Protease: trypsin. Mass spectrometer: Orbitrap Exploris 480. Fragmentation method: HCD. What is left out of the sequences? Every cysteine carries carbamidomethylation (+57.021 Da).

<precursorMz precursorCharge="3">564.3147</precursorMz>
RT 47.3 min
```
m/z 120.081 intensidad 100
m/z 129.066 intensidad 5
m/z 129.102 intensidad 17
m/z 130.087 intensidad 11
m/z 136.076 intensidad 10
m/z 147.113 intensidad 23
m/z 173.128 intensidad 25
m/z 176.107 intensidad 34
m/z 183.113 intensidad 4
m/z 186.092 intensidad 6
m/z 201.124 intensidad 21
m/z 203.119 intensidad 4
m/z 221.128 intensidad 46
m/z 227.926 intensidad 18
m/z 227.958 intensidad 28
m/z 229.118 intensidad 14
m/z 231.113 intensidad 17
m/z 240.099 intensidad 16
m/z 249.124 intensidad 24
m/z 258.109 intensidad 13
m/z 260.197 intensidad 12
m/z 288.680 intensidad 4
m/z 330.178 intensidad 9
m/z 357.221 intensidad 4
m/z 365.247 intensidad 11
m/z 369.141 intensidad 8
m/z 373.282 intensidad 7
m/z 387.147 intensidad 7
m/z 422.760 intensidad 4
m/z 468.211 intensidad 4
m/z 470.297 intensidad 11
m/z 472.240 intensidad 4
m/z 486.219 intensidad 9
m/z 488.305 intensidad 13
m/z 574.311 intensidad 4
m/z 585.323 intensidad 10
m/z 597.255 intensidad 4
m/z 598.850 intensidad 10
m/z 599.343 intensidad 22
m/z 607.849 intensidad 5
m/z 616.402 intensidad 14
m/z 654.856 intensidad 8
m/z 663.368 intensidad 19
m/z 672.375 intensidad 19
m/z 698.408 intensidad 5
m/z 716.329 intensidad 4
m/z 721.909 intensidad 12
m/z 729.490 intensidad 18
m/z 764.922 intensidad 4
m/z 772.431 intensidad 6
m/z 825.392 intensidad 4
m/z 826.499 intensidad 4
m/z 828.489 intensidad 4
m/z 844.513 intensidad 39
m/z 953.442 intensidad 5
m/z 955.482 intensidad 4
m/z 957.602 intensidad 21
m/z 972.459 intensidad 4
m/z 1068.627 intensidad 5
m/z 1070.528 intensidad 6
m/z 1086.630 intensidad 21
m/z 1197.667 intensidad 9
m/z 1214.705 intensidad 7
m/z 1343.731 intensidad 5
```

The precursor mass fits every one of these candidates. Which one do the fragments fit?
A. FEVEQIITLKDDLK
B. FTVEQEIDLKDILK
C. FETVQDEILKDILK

Answer: B
b and y ions that find a matching peak: 3 for A, 18 for B and 11 for C.

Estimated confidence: 0.99
Assignments:
m/z 120.081: imm(F)
m/z 129.102: y1-H2O
m/z 130.087: y1-NH3
m/z 147.113: y1
m/z 173.128: int(TV-CO)
m/z 183.113: int(TV-H2O)
m/z 201.124: int(TV)
m/z 221.128: a2
m/z 229.118: int(VE)
m/z 231.113: b2-H2O
m/z 240.099: int(EQ-H2O)
m/z 249.124: b2
m/z 258.109: int(EQ)
m/z 260.197: y2
m/z 330.178: b3-H2O
m/z 365.247: y6++
m/z 373.282: y3
m/z 422.760: y7++
m/z 470.297: y4-H2O
m/z 472.240: int(DLKD)
m/z 486.219: int(VEQE)
m/z 488.305: y4
m/z 598.850: y10-H2O++
m/z 599.343: y10-NH3++
m/z 607.849: y10++
m/z 616.402: y5
m/z 663.368: y11-H2O++
m/z 672.375: y11++
m/z 716.329: b6-H2O
m/z 721.909: y12++
m/z 729.490: y6
m/z 772.431: y13++
m/z 826.499: y7-H2O
m/z 844.513: y7
m/z 957.602: y8
m/z 1068.627: y9-H2O
m/z 1086.630: y9
m/z 1197.667: y10-NH3
m/z 1214.705: y10
m/z 1343.731: y11